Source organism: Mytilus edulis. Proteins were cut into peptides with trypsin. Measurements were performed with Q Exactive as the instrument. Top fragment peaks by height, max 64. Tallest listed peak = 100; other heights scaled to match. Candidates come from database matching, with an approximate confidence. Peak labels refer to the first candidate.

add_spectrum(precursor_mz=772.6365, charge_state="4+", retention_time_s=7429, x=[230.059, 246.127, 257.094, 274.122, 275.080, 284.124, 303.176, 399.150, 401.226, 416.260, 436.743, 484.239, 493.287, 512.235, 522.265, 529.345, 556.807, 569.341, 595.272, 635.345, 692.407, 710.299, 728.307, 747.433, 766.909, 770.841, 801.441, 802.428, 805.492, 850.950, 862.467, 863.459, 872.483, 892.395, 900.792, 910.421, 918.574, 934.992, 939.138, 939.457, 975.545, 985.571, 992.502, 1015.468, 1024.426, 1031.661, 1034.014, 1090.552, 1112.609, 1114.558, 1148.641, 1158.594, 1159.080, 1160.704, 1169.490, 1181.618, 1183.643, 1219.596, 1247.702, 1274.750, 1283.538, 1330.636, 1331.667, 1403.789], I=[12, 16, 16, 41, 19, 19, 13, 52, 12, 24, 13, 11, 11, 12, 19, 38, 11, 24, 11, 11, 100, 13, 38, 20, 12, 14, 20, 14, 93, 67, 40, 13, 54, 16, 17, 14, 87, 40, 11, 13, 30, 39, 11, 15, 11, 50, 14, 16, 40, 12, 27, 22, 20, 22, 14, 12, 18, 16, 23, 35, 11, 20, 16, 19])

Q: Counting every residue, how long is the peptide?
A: The peptide has 26 residues.

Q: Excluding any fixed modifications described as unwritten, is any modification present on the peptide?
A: Yes, specifically carbamidomethylation on C2 and carbamidomethylation on C10.

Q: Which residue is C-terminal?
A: Arginine, written R.

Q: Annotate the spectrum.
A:
246.127 → a2
274.122 → b2
303.176 → y2
416.260 → y3
522.265 → internal-PSTVH
529.345 → y4
692.407 → y5
805.492 → y6
892.395 → b8-NH3
900.792 → y23^3+
918.574 → y7
1031.661 → y8
1158.594 → y19^2+
1160.704 → y9
1274.750 → y10
1403.789 → y11

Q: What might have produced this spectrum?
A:
- LC(+57.02)NPSTVHIC(+57.02)DGSDKENELLLYILQR (confidence 99%)